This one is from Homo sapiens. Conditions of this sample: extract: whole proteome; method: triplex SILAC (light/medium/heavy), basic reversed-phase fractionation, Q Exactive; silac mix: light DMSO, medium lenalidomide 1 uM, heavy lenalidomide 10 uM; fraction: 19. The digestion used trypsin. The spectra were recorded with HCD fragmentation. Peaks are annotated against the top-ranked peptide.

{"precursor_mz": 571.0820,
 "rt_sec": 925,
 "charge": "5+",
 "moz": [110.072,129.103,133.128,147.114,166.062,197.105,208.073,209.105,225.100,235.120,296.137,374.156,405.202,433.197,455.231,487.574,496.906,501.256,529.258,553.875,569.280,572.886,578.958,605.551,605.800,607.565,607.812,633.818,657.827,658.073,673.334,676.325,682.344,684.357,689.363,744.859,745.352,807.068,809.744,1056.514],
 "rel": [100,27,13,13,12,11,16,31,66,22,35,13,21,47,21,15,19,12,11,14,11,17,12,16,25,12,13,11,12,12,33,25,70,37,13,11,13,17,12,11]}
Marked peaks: {"Imm-H": 110.072, "y1-H2O": 129.103, "y1": 147.114, "a2": 197.105, "int(HA)": 209.105, "b2": 225.100, "int(HP)": 235.120, "b3": 296.137, "b7(2+)": 374.156, "a4": 405.202, "b4": 433.197, "y8(2+)": 455.231, "b13(3+)": 496.906, "b14(3+)": 529.258, "y16(3+)": 578.958, "y12(2+)": 633.818, "y6": 673.334, "b12(2+)": 676.325, "y13(2+)": 682.344, "b13(2+)": 744.859, "y22(3+)": 807.068}
Candidate sequences:
  SHAHPGC[Carbamidomethyl]LKEPHHPAQTGHVSHSSQK (good)
Mods: carbamidomethylation on C7
Molecular formula: C120H183N43O37S
Monoisotopic mass: 2850.3481 Da
Error: +8.9 ppm
From protein: PHD finger protein 3 (PHF3, Q92576)
Location: 600-625
Precursor neutral mass: 2850.374 Da